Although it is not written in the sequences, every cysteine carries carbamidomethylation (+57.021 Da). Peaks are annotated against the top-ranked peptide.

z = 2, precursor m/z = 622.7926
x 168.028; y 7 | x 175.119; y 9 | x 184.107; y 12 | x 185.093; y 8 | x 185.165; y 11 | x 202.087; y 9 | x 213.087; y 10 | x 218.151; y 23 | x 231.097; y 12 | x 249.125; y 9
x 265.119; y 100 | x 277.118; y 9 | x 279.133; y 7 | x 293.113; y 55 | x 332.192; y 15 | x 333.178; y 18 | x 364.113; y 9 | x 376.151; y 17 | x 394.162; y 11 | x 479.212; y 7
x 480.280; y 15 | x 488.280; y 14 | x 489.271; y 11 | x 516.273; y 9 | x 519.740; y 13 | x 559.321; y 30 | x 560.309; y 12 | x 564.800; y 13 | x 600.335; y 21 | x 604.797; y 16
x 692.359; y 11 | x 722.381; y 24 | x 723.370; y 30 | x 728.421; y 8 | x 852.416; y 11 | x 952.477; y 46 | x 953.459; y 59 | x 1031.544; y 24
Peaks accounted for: 213.09 = int. ET-H2O; 218.15 = y2; 231.10 = int. ET; 265.12 = a2; 293.11 = b2; 332.19 = y3; 376.15 = b3-H2O; 394.16 = b3; 488.28 = y5; 559.32 = y6; 722.38 = y7; 952.48 = y9
Putative peptide: YETEYAGVNAK (confident, 99%)
Mods: none
Formula: C55H81N13O20
Theoretical neutral mass: 1243.5721 Da
Bond coverage: 7 of 10
Organism: Aquifex aeolicus
Residues whose order the peaks leave open: Y1-E2, G7-V8, A10-K11

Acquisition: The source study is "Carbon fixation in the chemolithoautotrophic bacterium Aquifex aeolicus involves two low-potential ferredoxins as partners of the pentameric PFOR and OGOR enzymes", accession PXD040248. Source species: Aquifex aeolicus. Sample conditions: strain: VF5; material: cells; medium: SME mineral medium with thiosulfate under H2/CO2; time: late exponential phase; extract: total protein extract (5% SDS), S-Trap digestion. The protein sample was treated with trypsin for digestion. Which instrument and fragmentation? Q Exactive and HCD.